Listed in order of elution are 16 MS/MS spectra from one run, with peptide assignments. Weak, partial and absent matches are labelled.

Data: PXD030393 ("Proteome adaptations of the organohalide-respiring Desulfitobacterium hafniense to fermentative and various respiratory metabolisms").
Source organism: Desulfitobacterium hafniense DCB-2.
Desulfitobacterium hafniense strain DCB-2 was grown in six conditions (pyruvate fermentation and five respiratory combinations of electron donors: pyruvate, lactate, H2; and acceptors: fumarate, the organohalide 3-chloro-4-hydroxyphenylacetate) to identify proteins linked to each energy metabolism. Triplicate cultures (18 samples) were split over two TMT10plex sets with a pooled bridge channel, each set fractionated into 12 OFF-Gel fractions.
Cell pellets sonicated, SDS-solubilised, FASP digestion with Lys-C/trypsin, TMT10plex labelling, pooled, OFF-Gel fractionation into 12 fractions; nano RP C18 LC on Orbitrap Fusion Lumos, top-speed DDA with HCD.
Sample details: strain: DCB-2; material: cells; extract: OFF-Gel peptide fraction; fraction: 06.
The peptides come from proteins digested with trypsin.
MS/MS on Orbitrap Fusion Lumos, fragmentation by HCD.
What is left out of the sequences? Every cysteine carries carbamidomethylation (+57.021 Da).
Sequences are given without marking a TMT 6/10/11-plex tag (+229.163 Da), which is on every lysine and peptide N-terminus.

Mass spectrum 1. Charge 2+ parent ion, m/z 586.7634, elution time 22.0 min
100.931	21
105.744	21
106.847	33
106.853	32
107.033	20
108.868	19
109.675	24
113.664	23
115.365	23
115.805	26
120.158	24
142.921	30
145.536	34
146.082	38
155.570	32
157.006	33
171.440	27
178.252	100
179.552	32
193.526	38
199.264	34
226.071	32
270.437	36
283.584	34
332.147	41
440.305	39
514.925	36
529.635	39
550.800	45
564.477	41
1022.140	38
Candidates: no peptide assigned
Precursor neutral mass: 1171.512 Da

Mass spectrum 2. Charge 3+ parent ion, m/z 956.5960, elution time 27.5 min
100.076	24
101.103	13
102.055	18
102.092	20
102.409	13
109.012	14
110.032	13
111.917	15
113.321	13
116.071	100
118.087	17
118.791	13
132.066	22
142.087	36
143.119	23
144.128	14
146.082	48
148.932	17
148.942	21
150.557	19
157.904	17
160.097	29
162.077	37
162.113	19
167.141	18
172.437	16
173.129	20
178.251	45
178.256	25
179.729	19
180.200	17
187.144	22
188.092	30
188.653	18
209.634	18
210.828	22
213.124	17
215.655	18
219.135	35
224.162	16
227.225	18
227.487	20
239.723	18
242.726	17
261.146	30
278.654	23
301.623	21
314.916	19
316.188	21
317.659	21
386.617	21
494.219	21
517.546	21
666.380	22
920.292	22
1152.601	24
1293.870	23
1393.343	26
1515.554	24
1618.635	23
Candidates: unidentified
Precursor neutral mass: 2866.766 Da

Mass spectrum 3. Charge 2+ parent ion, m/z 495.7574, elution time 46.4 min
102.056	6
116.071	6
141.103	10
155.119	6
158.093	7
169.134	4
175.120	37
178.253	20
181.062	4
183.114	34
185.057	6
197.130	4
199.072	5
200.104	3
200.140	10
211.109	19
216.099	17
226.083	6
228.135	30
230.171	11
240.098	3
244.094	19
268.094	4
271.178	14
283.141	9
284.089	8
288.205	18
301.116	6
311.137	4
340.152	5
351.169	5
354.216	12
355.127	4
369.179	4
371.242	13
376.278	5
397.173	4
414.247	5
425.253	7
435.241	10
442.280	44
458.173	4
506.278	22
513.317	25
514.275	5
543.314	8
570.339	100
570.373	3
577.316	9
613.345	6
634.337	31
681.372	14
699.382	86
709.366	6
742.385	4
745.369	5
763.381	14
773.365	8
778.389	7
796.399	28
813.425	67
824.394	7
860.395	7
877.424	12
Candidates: unknown
Precursor neutral mass: 989.500 Da

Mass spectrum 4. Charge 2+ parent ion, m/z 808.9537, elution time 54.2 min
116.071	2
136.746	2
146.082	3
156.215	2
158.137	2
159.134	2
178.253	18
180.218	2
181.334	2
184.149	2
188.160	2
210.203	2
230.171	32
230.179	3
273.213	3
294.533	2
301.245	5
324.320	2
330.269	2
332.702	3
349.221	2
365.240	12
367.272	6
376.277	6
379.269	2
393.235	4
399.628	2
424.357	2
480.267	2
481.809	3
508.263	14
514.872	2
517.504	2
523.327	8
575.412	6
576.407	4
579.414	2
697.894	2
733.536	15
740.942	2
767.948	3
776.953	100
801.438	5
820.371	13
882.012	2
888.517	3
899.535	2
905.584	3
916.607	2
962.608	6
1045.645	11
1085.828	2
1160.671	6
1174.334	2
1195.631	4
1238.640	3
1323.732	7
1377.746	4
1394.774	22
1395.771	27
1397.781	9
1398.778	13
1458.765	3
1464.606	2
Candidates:
#1 YDM[+15.9949]GGDKK [good, 90%]
Molecular formula: C62[13C]12H120N13[15N]3O21S | Source protein: IMP dehydrogenase (Dhaf_3214, B8G1I1) | Precursor neutral mass: 1615.893 Da
Peak assignments:
cleaved tag	230.171
a1	365.240
y1	376.277
b1	393.235
a2	480.267
y5²⁺	481.809
b2	508.263
y2	733.536
prec-CH4SO²⁺	776.953
b6-CH4SO	820.371
y4	905.584
y5	962.608
y6-CH4SO	1045.645
y7-CH4SO	1160.671

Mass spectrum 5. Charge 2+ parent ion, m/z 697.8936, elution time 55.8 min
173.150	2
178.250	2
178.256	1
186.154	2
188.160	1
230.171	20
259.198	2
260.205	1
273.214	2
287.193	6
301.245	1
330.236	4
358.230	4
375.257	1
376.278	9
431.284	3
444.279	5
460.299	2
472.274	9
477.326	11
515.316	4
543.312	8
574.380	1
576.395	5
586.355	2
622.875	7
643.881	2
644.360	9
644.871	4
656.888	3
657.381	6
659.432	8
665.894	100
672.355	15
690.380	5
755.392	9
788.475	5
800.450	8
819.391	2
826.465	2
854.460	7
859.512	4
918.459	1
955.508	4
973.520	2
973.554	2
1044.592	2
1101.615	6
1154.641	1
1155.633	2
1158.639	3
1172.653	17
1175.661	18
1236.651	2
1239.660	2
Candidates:
#1 GANLGEM[+15.9949]TK [fair, 65%]
#2 anything else [speculative, 35%]
Precursor neutral mass: 1393.773 Da
Peak assignments:
cleaved tag	230.171
a1	259.198
b1	287.193
a2	330.236
b2	358.230
y1	376.278
a3	444.279
y2-NH3	460.299
b3	472.274
y2	477.326
prec-CH4SO²⁺	665.894
b7-CH4SO	854.460
y6-CH4SO	859.512
b7	918.459
b8-CH4SO	955.508
y7-CH4SO	973.554
y8-CH4SO	1044.592

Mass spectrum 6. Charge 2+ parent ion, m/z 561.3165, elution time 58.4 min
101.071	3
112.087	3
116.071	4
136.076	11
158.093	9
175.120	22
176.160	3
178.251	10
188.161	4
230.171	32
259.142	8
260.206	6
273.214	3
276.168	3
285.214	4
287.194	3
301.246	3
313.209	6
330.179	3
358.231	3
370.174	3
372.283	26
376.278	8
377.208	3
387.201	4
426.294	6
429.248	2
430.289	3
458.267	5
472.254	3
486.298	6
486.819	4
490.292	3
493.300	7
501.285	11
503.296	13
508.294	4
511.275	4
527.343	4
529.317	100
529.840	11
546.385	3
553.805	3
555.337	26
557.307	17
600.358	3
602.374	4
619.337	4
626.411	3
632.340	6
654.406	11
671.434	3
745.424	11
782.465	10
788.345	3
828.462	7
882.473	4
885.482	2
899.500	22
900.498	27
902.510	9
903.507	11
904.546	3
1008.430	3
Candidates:
#1 M[+15.9949]IELNTR [fair, 75%]
#2 anything else [speculative, 25%]
Precursor neutral mass: 1120.618 Da
Peak assignments:
Imm-R-NH3	112.087
y1-NH3	158.093
y1	175.120
cleaved tag	230.171
y2-NH3	259.142
y2	276.168
b1	377.208
b2-CH4SO	426.294
b2	490.292
y4	503.296
prec-CH4SO²⁺	529.317
b3-CH4SO	555.337
b3	619.337
y5	632.340
y6	745.424
b5-CH4SO	782.465

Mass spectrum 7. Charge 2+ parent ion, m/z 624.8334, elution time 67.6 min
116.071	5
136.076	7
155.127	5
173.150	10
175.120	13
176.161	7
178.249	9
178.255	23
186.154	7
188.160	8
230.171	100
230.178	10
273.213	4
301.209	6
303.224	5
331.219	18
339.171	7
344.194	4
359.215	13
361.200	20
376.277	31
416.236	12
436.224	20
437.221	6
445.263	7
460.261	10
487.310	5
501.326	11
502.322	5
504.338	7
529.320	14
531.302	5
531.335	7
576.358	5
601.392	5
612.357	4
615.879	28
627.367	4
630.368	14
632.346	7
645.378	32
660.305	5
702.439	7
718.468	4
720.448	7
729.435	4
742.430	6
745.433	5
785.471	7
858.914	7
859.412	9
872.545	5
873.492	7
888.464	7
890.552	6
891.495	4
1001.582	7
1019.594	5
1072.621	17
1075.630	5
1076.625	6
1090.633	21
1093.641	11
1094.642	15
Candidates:
#1 ASGISQDWR [fair, 65%]
#2 anything else [speculative, 35%]
Precursor neutral mass: 1247.652 Da
Peak assignments:
y1	175.120
cleaved tag	230.171
a1	273.213
b1	301.209
y2	361.200
b3	445.263
b5-H2O	627.367
b5	645.378
b7	888.464

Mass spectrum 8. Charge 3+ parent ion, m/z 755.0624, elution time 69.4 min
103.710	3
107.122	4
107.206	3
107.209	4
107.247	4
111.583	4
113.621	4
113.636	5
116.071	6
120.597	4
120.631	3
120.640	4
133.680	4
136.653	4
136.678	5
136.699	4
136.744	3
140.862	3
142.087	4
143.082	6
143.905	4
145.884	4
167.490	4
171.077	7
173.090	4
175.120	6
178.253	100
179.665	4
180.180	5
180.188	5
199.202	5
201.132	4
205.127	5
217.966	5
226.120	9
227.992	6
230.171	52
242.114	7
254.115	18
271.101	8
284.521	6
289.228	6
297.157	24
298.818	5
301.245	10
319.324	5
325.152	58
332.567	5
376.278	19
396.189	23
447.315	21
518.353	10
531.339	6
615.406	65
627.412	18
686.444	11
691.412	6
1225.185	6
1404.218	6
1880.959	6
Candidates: no reliable match
Precursor neutral mass: 2262.165 Da

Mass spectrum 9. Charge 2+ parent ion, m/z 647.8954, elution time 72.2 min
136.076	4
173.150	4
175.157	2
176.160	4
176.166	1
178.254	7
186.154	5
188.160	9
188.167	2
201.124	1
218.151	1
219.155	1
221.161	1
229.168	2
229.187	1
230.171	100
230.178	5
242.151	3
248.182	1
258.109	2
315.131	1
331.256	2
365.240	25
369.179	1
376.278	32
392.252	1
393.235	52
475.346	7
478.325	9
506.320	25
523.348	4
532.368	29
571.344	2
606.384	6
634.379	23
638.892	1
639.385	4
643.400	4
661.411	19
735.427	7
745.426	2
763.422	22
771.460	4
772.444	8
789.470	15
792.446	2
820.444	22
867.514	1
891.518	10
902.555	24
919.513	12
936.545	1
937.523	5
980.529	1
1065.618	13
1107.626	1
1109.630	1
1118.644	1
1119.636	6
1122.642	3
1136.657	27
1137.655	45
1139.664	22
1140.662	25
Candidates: unidentified
Precursor neutral mass: 1293.776 Da

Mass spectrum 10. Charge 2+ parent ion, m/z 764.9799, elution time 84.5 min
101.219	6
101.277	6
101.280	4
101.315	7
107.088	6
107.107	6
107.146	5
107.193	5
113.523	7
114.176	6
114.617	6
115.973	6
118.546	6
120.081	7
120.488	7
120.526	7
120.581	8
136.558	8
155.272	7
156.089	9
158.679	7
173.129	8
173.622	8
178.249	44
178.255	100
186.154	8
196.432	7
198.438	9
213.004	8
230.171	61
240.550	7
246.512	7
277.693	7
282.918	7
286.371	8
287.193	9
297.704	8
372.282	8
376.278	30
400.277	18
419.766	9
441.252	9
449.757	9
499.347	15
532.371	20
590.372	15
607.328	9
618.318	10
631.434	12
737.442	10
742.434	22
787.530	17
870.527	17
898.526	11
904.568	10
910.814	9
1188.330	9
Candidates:
#1 GLVQDGVVGVK [good, 90%]
Molecular formula: C63[13C]8H123N15[15N]2O19 | Source protein: Peptidoglycan-binding domain 1 protein (Dhaf_2934, B8FYN4) | Precursor neutral mass: 1527.945 Da
Peak assignments:
cleaved tag	230.171
b1	287.193
a2	372.282
y1	376.278
b2	400.277
b3	499.347
y3	532.371
y4	631.434
b5	742.434
y6	787.530
a7	870.527
b7	898.526

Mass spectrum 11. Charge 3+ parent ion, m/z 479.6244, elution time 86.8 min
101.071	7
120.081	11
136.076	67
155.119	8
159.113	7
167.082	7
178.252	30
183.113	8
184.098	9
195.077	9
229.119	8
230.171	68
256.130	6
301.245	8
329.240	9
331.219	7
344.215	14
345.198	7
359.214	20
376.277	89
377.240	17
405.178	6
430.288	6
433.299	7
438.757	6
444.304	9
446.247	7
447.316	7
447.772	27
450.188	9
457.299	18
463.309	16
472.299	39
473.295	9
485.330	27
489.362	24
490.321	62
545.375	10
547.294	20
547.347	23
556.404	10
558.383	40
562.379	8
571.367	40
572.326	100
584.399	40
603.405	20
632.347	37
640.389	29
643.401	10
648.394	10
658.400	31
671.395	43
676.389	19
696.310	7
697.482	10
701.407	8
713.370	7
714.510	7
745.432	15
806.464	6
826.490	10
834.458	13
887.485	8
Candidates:
#1 NIDVYINK [good, 95%]
Molecular formula: C60[13C]8H111N13[15N]2O18 | Source protein: Arylsulfotransferase (Dhaf_3734, B8FRJ0) | Precursor neutral mass: 1435.851 Da
Peak assignments:
Imm-Y	136.076
cleaved tag	230.171
b1	344.215
y1	376.277
b2	457.299
y2-NH3	473.295
y2	490.321
b3	572.326
y3	603.405
a4	643.401
b4	671.395
a5	806.464
b5	834.458

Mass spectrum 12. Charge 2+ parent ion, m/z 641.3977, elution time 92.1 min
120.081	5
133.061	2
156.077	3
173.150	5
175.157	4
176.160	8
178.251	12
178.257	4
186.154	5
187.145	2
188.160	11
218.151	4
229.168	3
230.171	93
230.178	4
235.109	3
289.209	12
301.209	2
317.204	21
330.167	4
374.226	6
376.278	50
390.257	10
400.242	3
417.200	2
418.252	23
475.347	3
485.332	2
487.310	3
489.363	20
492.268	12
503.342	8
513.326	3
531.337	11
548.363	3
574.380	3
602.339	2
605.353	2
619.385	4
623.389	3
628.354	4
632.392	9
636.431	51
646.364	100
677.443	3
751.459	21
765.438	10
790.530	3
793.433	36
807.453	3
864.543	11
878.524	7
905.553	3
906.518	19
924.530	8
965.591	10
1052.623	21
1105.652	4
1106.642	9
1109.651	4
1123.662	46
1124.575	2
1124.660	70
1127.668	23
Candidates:
#1 STLDFIK [good, 95%]
Molecular formula: C54[13C]8H102N10[15N]2O16 | Source protein: Cytochrome c biogenesis protein transmembrane region (Dhaf_2284, B8FSV4) | Precursor neutral mass: 1280.781 Da
Peak assignments:
Imm-F	120.081
cleaved tag	230.171
a1	289.209
b1	317.204
TLD internal	330.167
y1	376.278
a2	390.257
b2-H2O	400.242
b2	418.252
y2	489.363
a3	503.342
b3-H2O	513.326
b3	531.337
b4-H2O	628.354
prec-H2O²⁺	632.392
y3	636.431
b4	646.364
y4	751.459
a5	765.438
b5	793.433
y5	864.543
a6	878.524
b6	906.518
y6	965.591

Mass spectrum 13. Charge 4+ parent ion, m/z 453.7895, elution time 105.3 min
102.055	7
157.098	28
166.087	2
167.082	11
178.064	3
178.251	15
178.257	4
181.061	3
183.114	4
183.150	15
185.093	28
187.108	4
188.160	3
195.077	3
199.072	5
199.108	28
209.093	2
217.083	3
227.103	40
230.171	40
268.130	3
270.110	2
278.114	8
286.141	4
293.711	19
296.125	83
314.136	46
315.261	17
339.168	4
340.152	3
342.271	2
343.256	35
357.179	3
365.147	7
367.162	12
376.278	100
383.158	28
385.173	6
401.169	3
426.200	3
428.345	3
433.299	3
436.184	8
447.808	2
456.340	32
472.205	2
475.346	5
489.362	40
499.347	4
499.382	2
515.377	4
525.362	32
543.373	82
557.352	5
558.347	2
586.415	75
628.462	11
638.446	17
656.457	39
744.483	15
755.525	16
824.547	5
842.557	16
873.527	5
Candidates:
#1 IISIVSPESAPIK [firm, 99%]
Molecular formula: C78[13C]8H148N16[15N]2O23 | Source protein: Putative regulatory protein Dhaf_3895 (Dhaf_3895, B8FSC3) | Precursor neutral mass: 1811.129 Da
Peak assignments:
Imm-E	102.055
SP-CO internal	157.098
SP-H2O internal	167.082
SP internal	185.093
VS internal	187.108
ES-H2O internal	199.072
PE-CO internal	199.108
PE-H2O internal	209.093
ES internal	217.083
PE internal	227.103
cleaved tag	230.171
y3²⁺	293.711
SPE-H2O internal	296.125
SPE internal	314.136
a1	315.261
b1	343.256
y1	376.278
PESA internal	385.173
SPES internal	401.169
a2	428.345
b2	456.340
y2	489.362
a3	515.377
b3-H2O	525.362
b3	543.373
y3	586.415
a4	628.462
b4-H2O	638.446
b4	656.457
y5	744.483
b5	755.525
b6-H2O	824.547
b6	842.557
y6	873.527

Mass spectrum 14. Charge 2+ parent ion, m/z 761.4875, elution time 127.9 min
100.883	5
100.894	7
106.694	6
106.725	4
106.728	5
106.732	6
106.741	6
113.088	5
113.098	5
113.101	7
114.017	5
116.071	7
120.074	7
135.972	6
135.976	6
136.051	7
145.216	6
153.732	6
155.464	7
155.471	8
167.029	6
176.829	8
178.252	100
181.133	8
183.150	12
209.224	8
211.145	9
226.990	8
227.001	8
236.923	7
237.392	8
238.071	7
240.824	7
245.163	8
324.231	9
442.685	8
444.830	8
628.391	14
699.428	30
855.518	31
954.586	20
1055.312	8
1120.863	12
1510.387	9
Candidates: unassigned
Precursor neutral mass: 1520.960 Da

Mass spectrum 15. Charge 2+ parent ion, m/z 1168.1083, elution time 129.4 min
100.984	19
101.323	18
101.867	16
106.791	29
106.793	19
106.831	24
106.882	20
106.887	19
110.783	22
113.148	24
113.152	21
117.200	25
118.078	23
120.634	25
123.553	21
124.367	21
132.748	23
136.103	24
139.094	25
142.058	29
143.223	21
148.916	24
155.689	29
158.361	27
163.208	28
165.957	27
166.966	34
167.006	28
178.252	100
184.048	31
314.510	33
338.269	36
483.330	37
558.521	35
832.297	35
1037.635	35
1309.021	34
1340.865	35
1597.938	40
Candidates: not identified
Precursor neutral mass: 2334.202 Da

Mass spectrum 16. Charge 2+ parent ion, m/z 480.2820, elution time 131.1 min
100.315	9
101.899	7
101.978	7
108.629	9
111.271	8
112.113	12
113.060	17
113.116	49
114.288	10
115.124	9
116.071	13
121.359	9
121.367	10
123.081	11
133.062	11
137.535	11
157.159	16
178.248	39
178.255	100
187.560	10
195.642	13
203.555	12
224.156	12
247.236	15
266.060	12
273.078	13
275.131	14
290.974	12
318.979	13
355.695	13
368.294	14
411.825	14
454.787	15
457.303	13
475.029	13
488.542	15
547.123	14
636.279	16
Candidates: no reliable match
Precursor neutral mass: 958.549 Da